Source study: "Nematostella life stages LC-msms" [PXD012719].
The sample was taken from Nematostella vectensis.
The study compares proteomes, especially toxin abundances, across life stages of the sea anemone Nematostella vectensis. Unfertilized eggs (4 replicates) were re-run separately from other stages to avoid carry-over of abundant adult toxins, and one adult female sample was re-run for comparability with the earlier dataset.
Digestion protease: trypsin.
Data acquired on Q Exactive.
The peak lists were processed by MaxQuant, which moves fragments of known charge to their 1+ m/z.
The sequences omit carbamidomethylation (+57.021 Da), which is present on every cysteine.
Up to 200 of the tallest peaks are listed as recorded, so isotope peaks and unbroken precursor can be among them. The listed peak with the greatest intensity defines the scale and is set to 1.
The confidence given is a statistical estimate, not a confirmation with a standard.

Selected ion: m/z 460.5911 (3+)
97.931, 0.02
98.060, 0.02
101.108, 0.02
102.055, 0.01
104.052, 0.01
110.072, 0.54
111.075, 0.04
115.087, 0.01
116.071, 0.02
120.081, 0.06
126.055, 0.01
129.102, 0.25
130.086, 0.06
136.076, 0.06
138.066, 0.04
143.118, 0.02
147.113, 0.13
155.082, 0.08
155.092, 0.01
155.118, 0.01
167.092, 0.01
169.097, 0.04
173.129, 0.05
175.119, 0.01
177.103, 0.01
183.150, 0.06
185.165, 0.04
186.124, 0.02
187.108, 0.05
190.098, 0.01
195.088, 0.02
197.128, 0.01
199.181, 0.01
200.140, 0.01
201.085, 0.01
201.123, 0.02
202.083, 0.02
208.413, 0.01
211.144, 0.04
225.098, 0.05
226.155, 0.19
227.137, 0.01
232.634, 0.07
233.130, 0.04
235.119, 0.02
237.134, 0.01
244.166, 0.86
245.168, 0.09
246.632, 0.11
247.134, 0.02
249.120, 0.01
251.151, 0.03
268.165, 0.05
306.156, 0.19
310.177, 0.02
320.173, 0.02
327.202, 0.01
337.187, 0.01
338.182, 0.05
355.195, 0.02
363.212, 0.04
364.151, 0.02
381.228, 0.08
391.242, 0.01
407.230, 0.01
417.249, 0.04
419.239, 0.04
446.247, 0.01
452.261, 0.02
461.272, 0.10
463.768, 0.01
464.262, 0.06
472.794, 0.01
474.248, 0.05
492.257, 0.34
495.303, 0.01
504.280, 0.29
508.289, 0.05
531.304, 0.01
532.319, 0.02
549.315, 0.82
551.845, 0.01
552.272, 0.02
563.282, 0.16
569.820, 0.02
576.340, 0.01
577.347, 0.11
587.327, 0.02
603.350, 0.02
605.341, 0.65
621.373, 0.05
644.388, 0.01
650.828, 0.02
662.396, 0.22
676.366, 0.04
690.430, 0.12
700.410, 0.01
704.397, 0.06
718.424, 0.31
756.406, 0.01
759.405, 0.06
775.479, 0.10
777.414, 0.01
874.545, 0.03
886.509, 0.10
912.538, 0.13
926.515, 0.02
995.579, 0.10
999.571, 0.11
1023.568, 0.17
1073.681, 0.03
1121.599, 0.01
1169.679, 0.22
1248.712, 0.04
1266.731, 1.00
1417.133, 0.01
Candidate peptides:
#1 KAYEAITVPYPK, confident, 99%
Theoretical neutral mass: 1378.7497 Da | Explained intensity: 24% | Cleavages seen: 8 of 11 | Protein match: ATP synthase subunit d, mitochondrial (NEMVEDRAFT_v1g191692, A7SNG9) | Location: 72-83 | Protein's organism: Nematostella vectensis | Neutral mass: 1378.751 Da | Stretches of unproven order: K1-A2, Y3-A5
Peak labels: 101.108 a1, 102.055 imm E, 129.102 y1-H2O, 130.086 y1-NH3, 136.076 imm Y, 147.113 y1, 200.140 b2, 226.155 y2-H2O, 227.137 y2-NH3, 244.166 y2, 245.168 y2 isotope, 407.230 y3, 504.280 y4, 563.282 b5, 603.350 y5, 676.366 b6, 704.397 y6, 759.405 b7-H2O, 777.414 b7